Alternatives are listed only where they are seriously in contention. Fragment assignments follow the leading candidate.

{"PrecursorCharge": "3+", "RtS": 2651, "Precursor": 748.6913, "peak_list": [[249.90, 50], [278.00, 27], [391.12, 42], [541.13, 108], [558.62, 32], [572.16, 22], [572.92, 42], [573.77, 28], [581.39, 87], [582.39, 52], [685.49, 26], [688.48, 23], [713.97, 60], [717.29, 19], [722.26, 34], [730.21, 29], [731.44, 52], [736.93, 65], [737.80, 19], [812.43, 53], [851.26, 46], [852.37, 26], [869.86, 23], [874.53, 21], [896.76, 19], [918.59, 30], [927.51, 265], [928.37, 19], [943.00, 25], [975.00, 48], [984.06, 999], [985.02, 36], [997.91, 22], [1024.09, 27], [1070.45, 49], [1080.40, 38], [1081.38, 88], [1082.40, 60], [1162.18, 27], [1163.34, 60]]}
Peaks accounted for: a2 at 249.90, b2 at 278.00, b3 at 391.12, y6 at 722.26, y7 at 851.26, y7 13C at 852.37, y14^2+ at 869.86, y15^2+ at 927.51, y16^2+ at 984.06
Peptide call: NYLDDLHFM[Oxidation]DIETPYLTK
Match probability: 0.90
Chemical formula: C102H150N22O33S | Calculated monoisotopic mass: 2243.0456 Da | Error: +2.9 ppm | Cleavages seen: 5 of 17 | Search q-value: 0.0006 | From protein: Aspartate--tRNA ligase (aspS, A0A2T5IKC0) | Protein positions: 155-172 | Precursor neutral mass: 2243.052 Da | Residues whose order the peaks leave open: N1-Y2, D5-I11, T13-K18

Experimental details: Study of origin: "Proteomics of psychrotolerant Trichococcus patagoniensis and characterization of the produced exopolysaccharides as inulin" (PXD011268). Species of origin: Trichococcus patagoniensis. Cells lysed by French press; 40 µg protein run briefly on SDS gel, Coomassie stained, reduced and carbamidomethylated, cut into 4 slices, in-gel trypsin digestion; nanoLC–LTQ-Orbitrap XL MS/MS. The sample: strain: DSM 18806T; material: cells; treatment: growth at 30 °C; extract: French press lysate, in-gel tryptic digest; fraction: gel slice a. The protein sample was treated with trypsin for digestion. Which fragmentation method? CID. Expect fragment mass errors of up to 0.5 m/z.